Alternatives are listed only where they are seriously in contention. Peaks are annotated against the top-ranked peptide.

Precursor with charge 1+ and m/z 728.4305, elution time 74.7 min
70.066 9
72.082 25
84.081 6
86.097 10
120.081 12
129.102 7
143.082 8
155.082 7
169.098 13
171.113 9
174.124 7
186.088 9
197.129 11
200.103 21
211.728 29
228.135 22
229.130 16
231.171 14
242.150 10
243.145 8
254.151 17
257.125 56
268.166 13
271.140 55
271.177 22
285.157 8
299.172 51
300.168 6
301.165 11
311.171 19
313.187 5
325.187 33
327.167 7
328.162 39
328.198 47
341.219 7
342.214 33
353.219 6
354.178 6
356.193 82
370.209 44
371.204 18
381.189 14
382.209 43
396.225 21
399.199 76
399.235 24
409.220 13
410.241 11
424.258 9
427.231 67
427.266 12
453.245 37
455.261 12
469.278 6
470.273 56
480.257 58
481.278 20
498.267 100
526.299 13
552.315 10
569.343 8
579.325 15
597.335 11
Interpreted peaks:
231.171: y2
143.082: b2
242.150: b3
299.172: b4
370.209: b5
427.231: b6
498.267: b7
597.335: b8
341.219: y4-H2O
409.220: b6-H2O
480.257: b7-H2O
579.325: b8-H2O
271.177: a4
342.214: a5
399.235: a6
470.273: a7
569.343: a8
186.088: internal GAG
200.103: internal AGA
228.135: internal AVG
257.125: internal GAGA
285.157: internal VGAG
72.082: V immonium
86.097: L/I immonium
Possible sequences: {"AAVGAGAVL": "80%", "ALGAGGAVL": "15%"}
Another sequence also explains some of the peaks.

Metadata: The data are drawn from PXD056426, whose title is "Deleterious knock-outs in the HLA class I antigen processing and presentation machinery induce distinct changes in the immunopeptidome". In terms of species, the sample is from Homo sapiens. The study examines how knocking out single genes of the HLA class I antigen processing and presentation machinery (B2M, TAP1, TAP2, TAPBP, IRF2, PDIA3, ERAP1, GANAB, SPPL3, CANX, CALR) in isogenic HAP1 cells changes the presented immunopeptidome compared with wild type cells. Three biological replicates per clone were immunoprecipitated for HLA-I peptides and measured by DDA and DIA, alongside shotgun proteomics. Sample details: strain: HAP1; material: cultured cells; extract: HLA class I immunopeptides (W6/32 immunoprecipitation). No digest: the peptides were measured without adding a protease. Data were collected with HCD fragmentation on Q Exactive HF.